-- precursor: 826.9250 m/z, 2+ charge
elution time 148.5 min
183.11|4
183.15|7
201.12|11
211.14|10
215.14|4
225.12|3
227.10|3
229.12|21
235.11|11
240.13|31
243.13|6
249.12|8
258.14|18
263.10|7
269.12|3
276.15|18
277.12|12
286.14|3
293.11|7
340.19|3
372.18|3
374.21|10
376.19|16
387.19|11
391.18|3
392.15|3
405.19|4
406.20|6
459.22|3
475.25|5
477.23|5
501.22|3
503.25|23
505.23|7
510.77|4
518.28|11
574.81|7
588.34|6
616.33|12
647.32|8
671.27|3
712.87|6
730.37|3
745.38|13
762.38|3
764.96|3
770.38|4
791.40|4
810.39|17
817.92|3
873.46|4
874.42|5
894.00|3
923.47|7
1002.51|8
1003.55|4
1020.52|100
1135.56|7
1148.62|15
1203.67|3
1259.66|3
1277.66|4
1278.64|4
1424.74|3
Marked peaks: {"183.15": "internal PL-CO", "201.12": "a2", "211.14": "internal PL", "215.14": "internal EL-CO", "225.12": "internal EL-H2O", "229.12": "b2", "235.11": "internal DF-CO", "243.13": "internal EL", "249.12": "internal FE-CO", "258.14": "y2-H2O", "263.10": "internal DF", "276.15": "y2", "277.12": "internal FE", "293.11": "internal YE", "372.18": "internal ELE", "374.21": "internal PLY", "376.19": "b3", "387.19": "y3-H2O", "392.15": "internal DFE", "405.19": "y3", "406.20": "internal LYE", "477.23": "a4", "501.22": "internal ELEE", "503.25": "internal PLYE", "505.23": "b4", "510.77": "y8++", "518.28": "y4", "574.81": "y9++", "616.33": "internal PLYEL", "647.32": "y5", "712.87": "y11++", "730.37": "b6", "745.38": "internal PLYELE", "770.38": "y12++", "810.39": "y6", "817.92": "precursor-H2O++", "923.47": "y7", "1002.51": "y8-H2O", "1020.52": "y8", "1135.56": "b9", "1148.62": "y9", "1259.66": "y10-H2O", "1277.66": "y10", "1424.74": "y11"}
What it could be:
1. LDFEKPLYELEEK | confident, 99%
Modified residues: none
Molecular formula: C77H117N15O25
Error: +0.6 ppm
Intensity explained: 82%
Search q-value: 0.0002
Protein: Acetyl-coenzyme A carboxylase carboxyl transferase subunit alpha (accA, Q8KG09)
Precursor neutral mass: 1651.835 Da
Peptide ends: one end was not made by the enzyme

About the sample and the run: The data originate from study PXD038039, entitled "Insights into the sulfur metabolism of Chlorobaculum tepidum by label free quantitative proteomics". The sample is from Chlorobaculum tepidum TLS. Sample conditions: material: whole cell lysate; time: 20 hours post incubation. The proteins had been digested by trypsin. Fragmentation by HCD.